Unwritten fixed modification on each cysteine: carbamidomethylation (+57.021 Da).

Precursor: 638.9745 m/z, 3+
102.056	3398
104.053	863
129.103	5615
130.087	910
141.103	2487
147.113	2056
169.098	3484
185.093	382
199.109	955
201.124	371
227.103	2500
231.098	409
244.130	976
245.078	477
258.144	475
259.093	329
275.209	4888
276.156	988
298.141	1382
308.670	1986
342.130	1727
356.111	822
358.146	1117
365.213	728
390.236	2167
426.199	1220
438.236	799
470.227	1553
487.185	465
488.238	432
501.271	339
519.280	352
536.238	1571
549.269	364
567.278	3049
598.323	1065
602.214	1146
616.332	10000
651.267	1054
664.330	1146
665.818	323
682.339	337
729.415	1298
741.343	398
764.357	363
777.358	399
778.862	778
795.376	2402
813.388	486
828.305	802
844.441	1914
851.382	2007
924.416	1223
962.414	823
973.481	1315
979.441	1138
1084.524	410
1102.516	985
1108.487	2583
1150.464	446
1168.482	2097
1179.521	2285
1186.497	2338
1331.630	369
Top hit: ETKPEPMEEDLPEN[+0.9840]KK 0.99
Elemental formula: C81H131N19O32S | Calculated monoisotopic mass: 1913.8928 Da | Matched intensity: 72% | Species: Homo sapiens | Observed mass: 1913.902 Da
Peak assignments: 102.056 = a1, 104.053 = imm M, 129.103 = y1-H2O, 130.087 = y1-NH3, 147.113 = y1, 199.109 = int PE-CO, 227.103 = int PE, 231.098 = b2, 244.130 = int N[+0.9840]K, 245.078 = int ED, 259.093 = int EE, 275.209 = y2, 308.670 = y5^2, 342.130 = int PEN[+0.9840], 358.146 = int EPM, 365.213 = y6^2, 390.236 = y3, 438.236 = b4-H2O, 470.227 = int PEN[+0.9840]K, 487.185 = int EPME, 501.271 = y4-H2O, 519.280 = y4, 536.238 = b9^2, 567.278 = b5-H2O, 598.323 = y5-H2O, 602.214 = int PMEED, 616.332 = y5, 664.330 = b6-H2O, 665.818 = y11^2, 682.339 = b6, 729.415 = y6, 778.862 = y13^2, 795.376 = b7-H2O, 813.388 = b7, 844.441 = y7, 924.416 = b8-H2O, 973.481 = y8, 1084.524 = y9-H2O, 1168.482 = b10-H2O, 1186.497 = b10

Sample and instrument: The sample comes from Homo sapiens. Sample conditions: material: cell line. Peptides were produced with trypsin as the protease. The fragments were produced by HCD.